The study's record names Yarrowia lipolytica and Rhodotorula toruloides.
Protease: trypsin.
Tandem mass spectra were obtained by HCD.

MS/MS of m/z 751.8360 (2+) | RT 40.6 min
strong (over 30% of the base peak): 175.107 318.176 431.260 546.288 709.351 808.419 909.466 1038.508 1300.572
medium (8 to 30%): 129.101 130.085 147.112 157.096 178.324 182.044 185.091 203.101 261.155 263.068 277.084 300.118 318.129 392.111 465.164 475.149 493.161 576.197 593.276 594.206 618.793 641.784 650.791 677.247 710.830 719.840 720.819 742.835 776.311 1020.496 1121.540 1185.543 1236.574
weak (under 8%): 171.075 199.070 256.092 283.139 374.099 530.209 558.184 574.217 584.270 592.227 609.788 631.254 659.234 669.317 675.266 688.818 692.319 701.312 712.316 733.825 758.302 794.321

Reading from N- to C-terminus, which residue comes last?
K, that is, lysine.

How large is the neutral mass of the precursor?
Multiplying (m/z − 1.00728) by 2 gives a neutral mass of 1501.657 Da.

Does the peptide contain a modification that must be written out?
Yes. Reportable: oxidation on M4.

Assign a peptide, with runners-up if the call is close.
TTDM[Oxidation]ETVYDLGNK, 99%

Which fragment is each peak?
129.101 = y1-H2O; 130.085 = y1-NH3; 147.112 = y1; 175.107 = a2; 185.091 = b2-H2O; 203.101 = b2; 261.155 = y2; 263.068 = internal DM[Oxidation]; 277.084 = internal M[Oxidation]E; 300.118 = b3-H2O; 318.129 = b3; 318.176 = y3; 374.099 = internal DM[Oxidation]E-H2O; 392.111 = internal DM[Oxidation]E; 431.260 = y4; 465.164 = b4; 493.161 = internal TDM[Oxidation]E; 530.209 = b5-CH4SO; 546.288 = y5; 576.197 = b5-H2O; 584.270 = y10-H2O(2+); 593.276 = y10(2+); 594.206 = b5; 618.793 = y11-CH4SO(2+); 631.254 = b6-CH4SO; 641.784 = y11-H2O(2+); 650.791 = y11(2+); 669.317 = y12-CH4SO(2+); 677.247 = b6-H2O; 692.319 = y6-NH3; 701.312 = y12(2+); 709.351 = y6; 719.840 = precursor-CH4SO(2+); 742.835 = precursor-H2O(2+); 776.311 = b7-H2O; 794.321 = b7; 808.419 = y7; 909.466 = y8; 1020.496 = y9-H2O; 1038.508 = y9; 1121.540 = y10-CH4SO; 1185.543 = y10; 1236.574 = y11-CH4SO; 1300.572 = y11